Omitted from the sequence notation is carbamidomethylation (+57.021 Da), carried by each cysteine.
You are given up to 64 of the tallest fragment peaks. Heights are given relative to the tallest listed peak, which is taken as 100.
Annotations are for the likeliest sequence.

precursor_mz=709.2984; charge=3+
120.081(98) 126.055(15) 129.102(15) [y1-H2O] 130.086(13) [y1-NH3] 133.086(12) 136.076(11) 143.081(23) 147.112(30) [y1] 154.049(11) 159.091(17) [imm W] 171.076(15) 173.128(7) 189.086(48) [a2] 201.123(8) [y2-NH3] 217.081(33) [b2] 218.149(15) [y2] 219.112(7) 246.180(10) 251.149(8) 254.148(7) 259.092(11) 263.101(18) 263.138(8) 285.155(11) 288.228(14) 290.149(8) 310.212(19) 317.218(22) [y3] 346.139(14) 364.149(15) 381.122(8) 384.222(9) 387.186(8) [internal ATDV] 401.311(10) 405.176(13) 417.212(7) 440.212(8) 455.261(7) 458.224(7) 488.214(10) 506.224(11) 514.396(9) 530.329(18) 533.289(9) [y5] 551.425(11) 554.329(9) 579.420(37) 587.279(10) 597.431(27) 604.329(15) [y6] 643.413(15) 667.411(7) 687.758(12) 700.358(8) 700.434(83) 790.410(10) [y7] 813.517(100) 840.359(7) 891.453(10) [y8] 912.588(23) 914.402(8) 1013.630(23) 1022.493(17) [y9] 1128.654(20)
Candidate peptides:
1. SEEM(+15.99)DMDHIMTWATDVAK 60%
2. SEEMDM(+15.99)DHIMTWATDVAK 35%
Source protein: Mitogen-activated protein kinase kinase kinase 20 (MAP3K20, Q9NYL2) | Location: 99-116 | Measured neutral mass: 2124.873 Da

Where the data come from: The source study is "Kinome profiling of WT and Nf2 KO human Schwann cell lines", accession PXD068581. The analysed material came from Homo sapiens. Protease for the digest: trypsin. Run on Q Exactive HF, fragmented with HCD.